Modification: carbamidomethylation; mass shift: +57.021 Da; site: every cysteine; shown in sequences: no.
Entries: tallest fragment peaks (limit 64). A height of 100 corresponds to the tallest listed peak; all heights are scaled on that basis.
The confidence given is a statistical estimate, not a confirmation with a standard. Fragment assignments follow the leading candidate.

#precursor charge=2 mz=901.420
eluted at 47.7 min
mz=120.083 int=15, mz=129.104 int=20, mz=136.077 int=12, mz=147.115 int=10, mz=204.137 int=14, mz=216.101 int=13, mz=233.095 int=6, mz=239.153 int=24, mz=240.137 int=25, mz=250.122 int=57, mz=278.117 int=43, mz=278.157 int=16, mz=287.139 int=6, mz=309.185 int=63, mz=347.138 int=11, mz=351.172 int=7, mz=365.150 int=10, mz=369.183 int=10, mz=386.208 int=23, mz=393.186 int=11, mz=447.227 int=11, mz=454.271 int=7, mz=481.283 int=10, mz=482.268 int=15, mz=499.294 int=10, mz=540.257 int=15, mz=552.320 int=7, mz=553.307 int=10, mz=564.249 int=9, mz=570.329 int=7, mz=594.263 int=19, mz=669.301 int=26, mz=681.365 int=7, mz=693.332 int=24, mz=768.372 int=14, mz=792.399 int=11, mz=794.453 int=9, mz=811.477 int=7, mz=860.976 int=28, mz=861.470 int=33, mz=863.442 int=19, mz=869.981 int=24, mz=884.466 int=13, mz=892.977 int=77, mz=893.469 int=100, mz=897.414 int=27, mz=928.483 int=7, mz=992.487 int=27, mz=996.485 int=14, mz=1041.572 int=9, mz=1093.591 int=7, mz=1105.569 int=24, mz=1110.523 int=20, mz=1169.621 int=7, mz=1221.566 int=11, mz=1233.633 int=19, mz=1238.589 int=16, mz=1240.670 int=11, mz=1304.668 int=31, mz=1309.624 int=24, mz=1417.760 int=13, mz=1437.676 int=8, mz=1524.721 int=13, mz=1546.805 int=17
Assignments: y1 (147.115) | y2 (278.157) | y3 (393.186) | y4 (540.257) | y5 (669.301) | y6 (768.372) | y7 (897.414) | y8 (996.485) | y9 (1110.523) | y10 (1238.589) | y11 (1309.624) | y12 (1437.676) | y13 (1524.721) | b2 (278.117) | b3 (365.150) | b5 (564.249) | y1-H2O (129.104) | y10-NH3 (1221.566) | b3-H2O (347.138) | a2 (250.122) | int(SQA) (287.139) | imm(F) (120.083) | imm(Y) (136.077)
Top hit: NYSQAQNVEVEFDMK
Chance of being right: 0.99
Chemical formula: C77H116N20O28S | Cleavages seen: 13 of 14 | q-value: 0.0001 | Protein: Transcription termination/antitermination protein NusA (nusA, A0AAW9JU36) | Location: 38-52 | Taxon: Carnobacterium maltaromaticum | Neutral mass: 1800.825 Da | Order taken from the database: N1-Y2
Likely interfering peptide: QKEIAQLEAVVM[+15.9949]NEGK [z=2] - y2 (204.137) | b3 (386.208) | y4 (447.227) | b4 (499.294) | b5 (570.329) | y5 (594.263) | y6 (693.332) | y7 (792.399) | b7 (811.477) | y8 (863.442) | y9 (992.487) | y10 (1105.569) | y11 (1233.633) | y12 (1304.668) | y13 (1417.760) | y14 (1546.805)

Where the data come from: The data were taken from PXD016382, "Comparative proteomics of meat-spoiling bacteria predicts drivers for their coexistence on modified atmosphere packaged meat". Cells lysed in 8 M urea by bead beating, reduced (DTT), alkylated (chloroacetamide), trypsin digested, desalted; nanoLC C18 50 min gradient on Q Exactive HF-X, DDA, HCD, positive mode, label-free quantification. Conditions of this sample: material: bacterial cells; medium: meat simulation medium; time: exponential growth phase. Digestion enzyme: trypsin. Precursors were fragmented using HCD; instrument: Q Exactive HF-X.